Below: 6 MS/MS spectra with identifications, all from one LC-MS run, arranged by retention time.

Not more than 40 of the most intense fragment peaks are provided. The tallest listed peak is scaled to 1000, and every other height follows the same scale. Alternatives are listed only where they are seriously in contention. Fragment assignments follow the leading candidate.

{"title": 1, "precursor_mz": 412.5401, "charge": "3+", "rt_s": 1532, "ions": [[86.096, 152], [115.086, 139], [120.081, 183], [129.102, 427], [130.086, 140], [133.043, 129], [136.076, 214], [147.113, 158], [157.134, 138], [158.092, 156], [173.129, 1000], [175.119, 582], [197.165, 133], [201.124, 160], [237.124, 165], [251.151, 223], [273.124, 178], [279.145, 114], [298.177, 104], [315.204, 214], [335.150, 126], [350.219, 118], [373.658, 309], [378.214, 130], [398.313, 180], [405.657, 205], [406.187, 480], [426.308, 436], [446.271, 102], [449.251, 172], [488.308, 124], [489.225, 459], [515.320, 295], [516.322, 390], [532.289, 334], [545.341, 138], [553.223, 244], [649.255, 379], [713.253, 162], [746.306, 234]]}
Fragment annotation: 175.119 (y1), 406.187 (y3), 489.225 (y4-CH4SO), 426.308 (b4), 649.255 (y5-CH4SO), 373.658 (y6-CH4SO^2+), 553.223 (y4), 746.306 (y6-CH4SO), 405.657 (y6^2+), 398.313 (a4), 713.253 (y5), 158.092 (y1-NH3), 86.096 (Imm-L/I), 133.043 (Imm-C(cam)), 335.150 (y2)
ID: KIALPC[Carbamidomethyl]M[Oxidation]AC[Carbamidomethyl]R
Certainty: 0.99
Other candidates: none found

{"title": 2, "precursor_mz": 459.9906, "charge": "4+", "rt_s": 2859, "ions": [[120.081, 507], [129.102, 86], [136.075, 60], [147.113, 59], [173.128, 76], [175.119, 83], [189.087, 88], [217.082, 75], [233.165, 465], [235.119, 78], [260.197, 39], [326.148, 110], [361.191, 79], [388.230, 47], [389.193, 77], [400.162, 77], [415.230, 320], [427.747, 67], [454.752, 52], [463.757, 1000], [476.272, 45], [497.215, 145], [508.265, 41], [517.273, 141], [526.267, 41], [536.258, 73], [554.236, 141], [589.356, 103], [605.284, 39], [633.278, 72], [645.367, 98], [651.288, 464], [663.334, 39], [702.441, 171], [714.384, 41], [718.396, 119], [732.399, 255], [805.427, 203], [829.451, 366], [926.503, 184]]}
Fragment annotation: 463.757 (y8^2+), 120.081 (Imm-F), 233.165 (a2), 651.288 (int. PGPHFD), 829.451 (y7), 415.230 (b4), 732.399 (y6), 926.503 (y8), 497.215 (int. PHFD), 517.273 (y4), 645.367 (y5), 175.119 (y1), 235.119 (int. PH), 400.162 (int. HFD), 389.193 (int. PGPH), 536.258 (int. PGPHF), 454.752 (y8-H2O^2+), 388.230 (y3), 714.384 (y6-H2O), 526.267 (y14^3+), 663.334 (y11^2+)
ID: FIPGPHFDPPSKENVR
Certainty: 0.99
Other candidates: none found

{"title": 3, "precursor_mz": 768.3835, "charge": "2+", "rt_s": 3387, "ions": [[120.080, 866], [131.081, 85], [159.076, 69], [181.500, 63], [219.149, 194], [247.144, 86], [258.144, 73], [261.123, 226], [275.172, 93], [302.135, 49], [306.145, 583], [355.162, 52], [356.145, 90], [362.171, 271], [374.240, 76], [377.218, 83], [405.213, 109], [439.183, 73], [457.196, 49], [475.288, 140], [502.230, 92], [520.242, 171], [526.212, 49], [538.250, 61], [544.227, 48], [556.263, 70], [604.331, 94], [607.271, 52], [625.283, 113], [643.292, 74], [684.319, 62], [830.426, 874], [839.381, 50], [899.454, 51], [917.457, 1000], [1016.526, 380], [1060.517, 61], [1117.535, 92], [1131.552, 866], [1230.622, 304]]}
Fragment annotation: 917.457 (y8), 830.426 (y7), 120.080 (Imm-F), 1131.552 (y10), 306.145 (b3), 1016.526 (y9), 1230.622 (y11), 362.171 (int. FVD), 219.149 (int. FV-CO), 520.242 (b5), 475.288 (y4), 405.213 (b4), 604.331 (y5), 275.172 (y2), 502.230 (b5-H2O), 356.145 (int. PEE), 247.144 (int. FV), 131.081 (a2), 377.218 (a4), 374.240 (y3), 258.144 (y2-NH3), 556.263 (int. PEETV), 159.076 (b2), 684.319 (int. PEETVQ), 899.454 (y8-H2O), 302.135 (int. DVS), 457.196 (int. PEET)
ID: SAFVDVSPEETVQK
Certainty: 0.99
Other candidates: none found

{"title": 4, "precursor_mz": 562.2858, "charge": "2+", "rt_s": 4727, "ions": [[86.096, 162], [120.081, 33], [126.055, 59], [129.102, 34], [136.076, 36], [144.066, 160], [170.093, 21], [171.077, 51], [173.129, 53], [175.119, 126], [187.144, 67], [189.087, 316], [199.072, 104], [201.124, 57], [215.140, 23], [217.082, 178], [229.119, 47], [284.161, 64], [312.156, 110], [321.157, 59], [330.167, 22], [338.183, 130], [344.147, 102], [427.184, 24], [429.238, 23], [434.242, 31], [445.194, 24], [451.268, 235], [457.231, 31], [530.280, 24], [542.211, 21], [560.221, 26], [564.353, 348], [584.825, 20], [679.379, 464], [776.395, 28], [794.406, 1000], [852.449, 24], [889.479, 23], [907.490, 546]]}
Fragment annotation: 794.406 (y6), 907.490 (y7), 679.379 (y5), 564.353 (y4), 189.087 (a2), 451.268 (y3), 217.082 (b2), 86.096 (Imm-L/I), 338.183 (y2), 175.119 (y1), 312.156 (b3-H2O), 199.072 (b2-H2O), 344.147 (int. LDD), 187.144 (int. TL-CO), 321.157 (y2-NH3), 201.124 (int. LD-CO), 229.119 (int. LD), 136.076 (Imm-Y), 434.242 (y3-NH3), 457.231 (int. LDDI), 776.395 (y6-H2O), 560.221 (b5), 427.184 (b4-H2O), 445.194 (b4), 215.140 (int. TL), 889.479 (y7-H2O), 330.167 (b3), 542.211 (b5-H2O)
ID: DTLDDILYR
Certainty: 0.99
Other candidates: none found

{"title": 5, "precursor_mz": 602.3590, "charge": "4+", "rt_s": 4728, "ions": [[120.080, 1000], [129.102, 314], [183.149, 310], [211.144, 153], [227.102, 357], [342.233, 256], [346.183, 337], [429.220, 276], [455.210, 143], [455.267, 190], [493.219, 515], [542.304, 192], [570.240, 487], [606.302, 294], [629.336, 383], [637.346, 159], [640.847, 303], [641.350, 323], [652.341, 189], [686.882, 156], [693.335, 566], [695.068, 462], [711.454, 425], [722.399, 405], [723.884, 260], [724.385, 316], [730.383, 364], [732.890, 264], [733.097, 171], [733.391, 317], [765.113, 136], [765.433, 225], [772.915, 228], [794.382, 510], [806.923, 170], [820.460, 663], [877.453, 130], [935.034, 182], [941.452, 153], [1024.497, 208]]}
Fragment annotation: 120.080 (Imm-F), 820.460 (y15^2+), 695.068 (y19^3+), 722.399 (y13^2+), 129.102 (y1-H2O), 183.149 (a2), 935.034 (y17^2+), 637.346 (y11^2+), 686.882 (y12^2+), 211.144 (b2), 765.113 (y21^3+)
ID: IPITITKPVAVIDRPPQVSFSK
Certainty: 0.90
Other candidates: none found
Probable co-eluting peptide: KKPPFIPEIDDPSFTSLM[Oxidation]GNR (4+), giving 346.183 (y3), 493.219 (y4), 606.302 (y5), 693.335 (y6), 711.454 (b6), 794.382 (y7), 941.452 (y8)

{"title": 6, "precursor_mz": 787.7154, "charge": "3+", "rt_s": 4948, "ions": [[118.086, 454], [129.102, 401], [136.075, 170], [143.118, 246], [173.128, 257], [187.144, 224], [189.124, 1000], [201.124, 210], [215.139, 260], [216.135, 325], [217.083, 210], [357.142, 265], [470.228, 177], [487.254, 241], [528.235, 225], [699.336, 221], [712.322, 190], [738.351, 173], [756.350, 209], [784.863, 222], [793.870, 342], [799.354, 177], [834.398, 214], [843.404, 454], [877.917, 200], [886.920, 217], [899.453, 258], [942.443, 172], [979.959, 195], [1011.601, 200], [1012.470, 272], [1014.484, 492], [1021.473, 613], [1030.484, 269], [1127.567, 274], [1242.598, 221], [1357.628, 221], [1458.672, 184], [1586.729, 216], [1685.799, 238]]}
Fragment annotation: 189.124 (y2), 1021.473 (b20-H2O^2+), 1014.484 (b10), 118.086 (y1), 843.404 (b16^2+), 793.870 (b15^2+), 216.135 (b2), 1127.567 (b11), 1030.484 (b20^2+), 215.139 (int. TL), 899.453 (b9), 173.128 (int. SL-CO), 487.254 (b5), 1685.799 (b16), 528.235 (int. PDSLD), 187.144 (int. TL-CO), 784.863 (b15-H2O^2+), 1357.628 (b13), 699.336 (b7), 1242.598 (b12), 886.920 (b17^2+), 1586.729 (b15), 834.398 (b16-H2O^2+), 217.083 (int. DT), 201.124 (int. SL), 877.917 (b17-H2O^2+), 979.959 (b19^2+), 1458.672 (b14), 470.228 (b5-NH3), 942.443 (b18-H2O^2+)
ID: SKSPSPDSLDLDDTQVSEGTLAV
Certainty: 0.98
Other candidates: none found

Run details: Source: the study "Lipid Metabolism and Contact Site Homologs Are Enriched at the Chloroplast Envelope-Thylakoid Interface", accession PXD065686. Biological source: Lathyrus oleraceus. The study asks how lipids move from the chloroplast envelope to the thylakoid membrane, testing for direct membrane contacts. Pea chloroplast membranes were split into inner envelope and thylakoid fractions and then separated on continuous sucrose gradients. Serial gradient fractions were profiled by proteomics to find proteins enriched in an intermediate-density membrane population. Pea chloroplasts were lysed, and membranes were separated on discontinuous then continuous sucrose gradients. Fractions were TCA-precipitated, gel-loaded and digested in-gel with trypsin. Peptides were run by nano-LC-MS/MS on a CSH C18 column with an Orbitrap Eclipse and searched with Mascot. Conditions of this sample: material: chloroplast membrane fraction; extract: sucrose gradient membrane fraction, in-gel tryptic digest. Enzymatic digestion was performed using trypsin. Instrument of acquisition: Orbitrap Eclipse.